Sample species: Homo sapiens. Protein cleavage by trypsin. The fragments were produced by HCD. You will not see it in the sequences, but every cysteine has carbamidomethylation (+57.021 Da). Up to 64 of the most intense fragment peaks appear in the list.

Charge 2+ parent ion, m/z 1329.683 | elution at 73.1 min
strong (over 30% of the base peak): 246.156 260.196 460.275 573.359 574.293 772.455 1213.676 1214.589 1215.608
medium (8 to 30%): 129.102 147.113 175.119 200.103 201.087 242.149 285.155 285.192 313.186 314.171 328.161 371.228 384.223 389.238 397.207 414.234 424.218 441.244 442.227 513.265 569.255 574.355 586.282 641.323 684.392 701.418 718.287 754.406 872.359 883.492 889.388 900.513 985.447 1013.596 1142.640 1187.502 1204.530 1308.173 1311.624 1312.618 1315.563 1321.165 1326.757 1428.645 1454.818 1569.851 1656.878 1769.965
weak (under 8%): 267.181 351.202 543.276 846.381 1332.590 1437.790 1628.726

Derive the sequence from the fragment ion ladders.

The precursor is at m/z 1329.683, its charge is 2+, and its neutral mass is 2657.351 Da.

y series, read from the C-terminus, beginning at water plus a proton (19.018):
y1 147.113: +128.095 = K
y2 260.196: +113.083 = L/I
y3 389.238: +129.042 = E
y4 460.275: +71.037 = A
y5 573.359: +113.084 = L/I
y6 701.418: +128.059 = Q
y7 772.455: +71.037 = A
y8 900.513: +128.058 = Q
y9 1013.596: +113.083 = L/I
y10 1142.640: +129.044 = E
y11 1213.676: +71.036 = A
y12 1326.757: +113.081 = L/I
y13 1454.818: +128.061 = Q
y14 1569.851: +115.033 = D
y15 1656.878: +87.027 = S
y16 1769.965: +113.087 = L/I
From the final y ion to the full peptide (MH+): 888.39 = a gap of unknown composition

Reading from the N-terminal end, the b series starts at a proton (1.007):
b2 285.192: +284.185 = a gap that could be K + R
b3 414.234: +129.042 = E
b5 586.282: +172.048 = a gap that could be D + G
b? 889.388: +303.106 = a gap of unknown composition
b? 1204.530: +315.142 = a gap of unknown composition
b? 1332.590: +128.060 = Q

Reading, N- to C-terminus: [gap 284.185]E[gap 172.048][gap 303.106]LSDQLAELQAQLAELK (unresolved stretches are given as masses). Mass does not tell L from I, so L stands for either.

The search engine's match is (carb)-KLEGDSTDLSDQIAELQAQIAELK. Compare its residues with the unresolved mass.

284.185 = (carb)-KL (calculated 284.185)
172.048 = GD (calculated 172.048)
303.106 = STD (calculated 303.107)
Whole peptide: calculated 2657.340 Da, measured 2657.351.

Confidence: 99%
Peak annotations: 147.11 (y1 +K), 260.20 (y2 +L), 389.24 (y3 +E), 460.28 (y4 +A), 573.36 (y5 +I), 701.42 (y6 +Q), 772.46 (y7 +A), 900.51 (y8 +Q), 1013.60 (y9 +L), 1142.64 (y10 +E), 1213.68 (y11 +A), 1326.76 (y12 +I), 1454.82 (y13 +Q), 1569.85 (y14 +D), 1656.88 (y15 +S), 1769.97 (y16 +L), 285.19 (b2 +(carb)-KL), 414.23 (b3 +E), 586.28 (b5 +GD), 889.39 (b8 +STD), 1204.53 (b11 +LSD), 1332.59 (b12 +Q), 129.10 (y1-H2O), 371.23 (y3-H2O), 684.39 (y6-NH3), 883.49 (y8-NH3), 1437.79 (y13-NH3), 267.18 (b2-H2O), 397.21 (b3-NH3), 569.26 (b5-NH3), 872.36 (b8-NH3), 985.45 (b9-NH3), 1187.50 (b11-NH3), 1315.56 (b12-NH3), 1428.65 (b13-NH3), 1628.73 (b15-NH3), 1321.17 (parent-NH3++), 200.10 (int(QA)), 201.09 (int(AE)), 242.15 (int(QI)), 313.19 (int(QIA)), 314.17 (int(IAE)), 328.16 (int(QAQ)), 384.22 (int(AQIA)), 441.24 (int(LQAQ)), 442.23 (int(QIAE))